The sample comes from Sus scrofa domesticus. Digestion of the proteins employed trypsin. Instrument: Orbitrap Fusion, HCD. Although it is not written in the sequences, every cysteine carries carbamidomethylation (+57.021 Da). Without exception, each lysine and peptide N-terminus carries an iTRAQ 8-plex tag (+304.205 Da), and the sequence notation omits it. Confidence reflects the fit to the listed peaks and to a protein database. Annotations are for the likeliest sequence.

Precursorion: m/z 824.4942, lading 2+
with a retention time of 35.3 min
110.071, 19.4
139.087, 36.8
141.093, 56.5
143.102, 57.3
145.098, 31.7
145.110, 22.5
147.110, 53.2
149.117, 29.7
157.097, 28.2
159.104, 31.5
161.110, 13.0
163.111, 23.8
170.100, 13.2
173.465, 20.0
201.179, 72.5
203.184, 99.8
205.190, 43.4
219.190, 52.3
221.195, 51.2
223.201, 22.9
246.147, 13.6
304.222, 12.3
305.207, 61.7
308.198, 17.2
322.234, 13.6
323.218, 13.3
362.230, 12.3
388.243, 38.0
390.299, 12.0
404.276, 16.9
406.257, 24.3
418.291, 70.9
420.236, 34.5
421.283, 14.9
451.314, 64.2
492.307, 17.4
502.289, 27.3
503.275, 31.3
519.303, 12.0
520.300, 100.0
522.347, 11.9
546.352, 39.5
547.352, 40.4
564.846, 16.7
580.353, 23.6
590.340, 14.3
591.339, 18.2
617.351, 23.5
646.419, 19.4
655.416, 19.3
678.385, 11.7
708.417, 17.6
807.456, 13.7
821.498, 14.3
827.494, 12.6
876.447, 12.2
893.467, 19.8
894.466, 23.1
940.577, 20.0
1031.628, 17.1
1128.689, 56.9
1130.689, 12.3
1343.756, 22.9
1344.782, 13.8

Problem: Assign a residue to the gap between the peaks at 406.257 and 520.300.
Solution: Subtraction gives 114.043, which matches the residue mass of asparagine (N) (114.043).

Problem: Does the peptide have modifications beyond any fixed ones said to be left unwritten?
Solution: No modifications to list.

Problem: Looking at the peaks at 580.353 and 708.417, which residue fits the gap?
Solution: Measured gap 128.064 versus residue mass 128.059: a match to glutamine (Q).

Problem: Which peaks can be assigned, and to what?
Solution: 451.314 is y1; 580.353 is y2; 708.417 is y3; 821.498 is y4; 1031.628 is y6; 1128.689 is y7; 564.846 is y7++; 406.257 is b1; 520.300 is b2; 617.351 is b3; 827.494 is b5; 940.577 is b6; 502.289 is b2-H2O; 503.275 is b2-NH3; 492.307 is a2

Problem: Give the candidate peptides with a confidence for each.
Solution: TNPPLIQEK (99%)

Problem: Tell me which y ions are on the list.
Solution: y1, y2, y3, y4, y6 and y7.

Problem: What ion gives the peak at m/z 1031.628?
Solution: At m/z 1031.628: y6, corresponding to the last 6 residues (PLIQEK), charge 1+.

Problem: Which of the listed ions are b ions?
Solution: b1, b2, b3, b5 and b6.